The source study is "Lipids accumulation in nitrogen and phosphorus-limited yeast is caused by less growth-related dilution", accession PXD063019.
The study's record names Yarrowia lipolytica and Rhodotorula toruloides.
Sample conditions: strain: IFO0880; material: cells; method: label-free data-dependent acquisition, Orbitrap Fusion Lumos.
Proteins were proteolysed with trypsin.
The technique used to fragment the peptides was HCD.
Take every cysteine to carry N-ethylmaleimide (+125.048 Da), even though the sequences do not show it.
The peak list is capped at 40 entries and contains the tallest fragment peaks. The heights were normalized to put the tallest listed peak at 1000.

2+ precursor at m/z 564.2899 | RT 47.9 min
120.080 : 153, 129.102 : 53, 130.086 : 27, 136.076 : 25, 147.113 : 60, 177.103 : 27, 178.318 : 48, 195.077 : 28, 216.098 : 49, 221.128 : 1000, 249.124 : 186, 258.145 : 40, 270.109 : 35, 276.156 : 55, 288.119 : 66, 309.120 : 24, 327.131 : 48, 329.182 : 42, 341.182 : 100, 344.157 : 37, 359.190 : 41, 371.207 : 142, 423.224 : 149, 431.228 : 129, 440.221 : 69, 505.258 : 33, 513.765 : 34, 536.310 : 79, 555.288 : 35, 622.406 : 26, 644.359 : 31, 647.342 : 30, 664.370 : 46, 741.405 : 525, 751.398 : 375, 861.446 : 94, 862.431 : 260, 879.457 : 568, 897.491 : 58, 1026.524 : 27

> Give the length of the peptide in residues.
The peptide is 9 residues long.

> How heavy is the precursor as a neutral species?
Evaluating 2 × (m/z − 1.00728) gives 1126.565 Da.

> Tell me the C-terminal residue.
K, lysine.

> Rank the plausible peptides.
TFQSQIFEK
P(correct): 99%
Other candidates: none

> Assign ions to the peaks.
120.08 [immonium F]; 129.10 [y(1)-H2O]; 130.09 [y(1)-NH3]; 147.11 [y(1)]; 216.10 [internal-QS]; 221.13 [a(2)]; 249.12 [b(2)]; 258.15 [y(2)-H2O]; 276.16 [y(2)]; 329.18 [internal-SQI]; 344.16 [internal-QSQ]; 423.22 [y(3)]; 431.23 [y(7)-H2O²⁺]; 505.26 [y(8)-NH3²⁺]; 513.77 [y(8)²⁺]; 536.31 [y(4)]; 555.29 [precursor-H2O²⁺]; 647.34 [y(5)-NH3]; 664.37 [y(5)]; 751.40 [y(6)]; 861.45 [y(7)-H2O]; 862.43 [y(7)-NH3]; 879.46 [y(7)]; 1026.52 [y(8)]

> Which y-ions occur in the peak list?
y1, y2, y3, y4, y5, y6, y7 and y8.

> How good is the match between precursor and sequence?
Theoretical m/z 564.2902; mass error -0.6 ppm.

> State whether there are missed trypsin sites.
No missed cleavages.